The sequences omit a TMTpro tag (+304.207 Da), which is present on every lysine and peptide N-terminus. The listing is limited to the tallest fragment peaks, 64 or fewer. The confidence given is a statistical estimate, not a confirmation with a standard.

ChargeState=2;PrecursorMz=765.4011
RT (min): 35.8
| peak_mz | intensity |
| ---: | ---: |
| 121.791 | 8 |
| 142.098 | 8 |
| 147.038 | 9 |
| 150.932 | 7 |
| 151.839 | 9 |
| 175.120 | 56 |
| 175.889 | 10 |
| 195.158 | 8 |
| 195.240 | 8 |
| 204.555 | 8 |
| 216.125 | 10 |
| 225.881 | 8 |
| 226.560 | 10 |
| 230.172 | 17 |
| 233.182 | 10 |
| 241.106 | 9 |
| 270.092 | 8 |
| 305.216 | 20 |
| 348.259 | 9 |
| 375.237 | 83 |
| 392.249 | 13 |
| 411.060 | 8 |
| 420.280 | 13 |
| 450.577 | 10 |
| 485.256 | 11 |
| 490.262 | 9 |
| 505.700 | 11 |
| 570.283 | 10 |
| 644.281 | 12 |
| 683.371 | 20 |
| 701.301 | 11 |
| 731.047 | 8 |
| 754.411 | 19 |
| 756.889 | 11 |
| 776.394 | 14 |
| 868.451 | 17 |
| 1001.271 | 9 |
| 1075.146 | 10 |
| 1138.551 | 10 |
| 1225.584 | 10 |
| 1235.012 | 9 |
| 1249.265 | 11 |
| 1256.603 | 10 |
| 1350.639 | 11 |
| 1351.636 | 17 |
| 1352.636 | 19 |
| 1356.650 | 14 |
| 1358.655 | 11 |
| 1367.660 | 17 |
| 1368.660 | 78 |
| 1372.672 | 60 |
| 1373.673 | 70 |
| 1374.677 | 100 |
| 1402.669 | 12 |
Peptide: SYQANTADTVR
P(correct): 0.99
Also possible: n/a
Modified residues: only the fixed ones; Formula: C58[13C]7H105N17[15N]2O23; Calculated monoisotopic mass: 1528.7806 Da; Matched intensity: 28%; Bond coverage: 8 of 10; Protein's organism: Mus musculus; Observed mass: 1528.788 Da; Residues the ladder does not order: Y2-Q3, T6-A7
Ions assigned:
| m/z | ion |
|---|---|
| 175.120 | y1 |
| 305.216 | cleaved tag |
| 375.237 | y3 |
| 392.249 | b1 |
| 490.262 | y4 |
| 683.371 | b3 |
| 754.411 | b4 |
| 756.889 | p-NH3^2+ |
| 776.394 | y7 |
| 868.451 | b5 |
| 1138.551 | y10 |
| 1256.603 | b9 |

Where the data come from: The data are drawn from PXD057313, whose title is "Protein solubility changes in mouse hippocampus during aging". The sample derives from Mus musculus. Protease for the digest: trypsin. Instrument = Orbitrap Exploris 480; fragmentation = HCD.